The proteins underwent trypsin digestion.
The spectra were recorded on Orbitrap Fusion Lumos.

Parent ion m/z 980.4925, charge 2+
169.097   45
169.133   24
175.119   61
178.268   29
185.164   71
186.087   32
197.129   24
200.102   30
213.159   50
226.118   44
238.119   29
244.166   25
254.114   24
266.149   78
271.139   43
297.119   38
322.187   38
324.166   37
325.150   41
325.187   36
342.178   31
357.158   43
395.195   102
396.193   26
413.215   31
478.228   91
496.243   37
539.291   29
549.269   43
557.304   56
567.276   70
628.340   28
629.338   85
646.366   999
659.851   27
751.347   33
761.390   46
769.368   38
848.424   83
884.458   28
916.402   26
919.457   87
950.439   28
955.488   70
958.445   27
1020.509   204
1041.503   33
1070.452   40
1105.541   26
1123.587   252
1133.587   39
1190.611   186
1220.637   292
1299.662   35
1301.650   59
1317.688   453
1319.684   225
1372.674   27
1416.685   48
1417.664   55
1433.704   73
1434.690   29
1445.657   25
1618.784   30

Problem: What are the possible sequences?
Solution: IVEGQNEGLTASDPQVFR
Certainty: 99%

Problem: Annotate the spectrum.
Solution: y1 = 175.119, y2 = 322.187, y5 = 646.366, y6 = 761.390, y7 = 848.424, y8 = 919.457, y9 = 1020.509, y10 = 1133.587, y11 = 1190.611, y13 = 1433.704, y15 = 1618.784, b2 = 213.159, b10 = 1041.503, y5-NH3 = 629.338, y12-H2O = 1301.650, y13-NH3 = 1416.685, a2 = 185.164, internal GQ = 186.087, internal PQ = 226.118, internal PQV = 325.187

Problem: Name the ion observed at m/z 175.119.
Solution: m/z 175.119 = y1; the last residue (R), charge 1+.

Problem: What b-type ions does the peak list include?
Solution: b2 and b10.

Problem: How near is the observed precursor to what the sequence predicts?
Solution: Referenced to the computed m/z of 980.4922, the error is +0.3 ppm.

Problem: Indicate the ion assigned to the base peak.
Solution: The m/z 646.366 peak is y5, meaning the last 5 residues (PQVFR), charge 1+.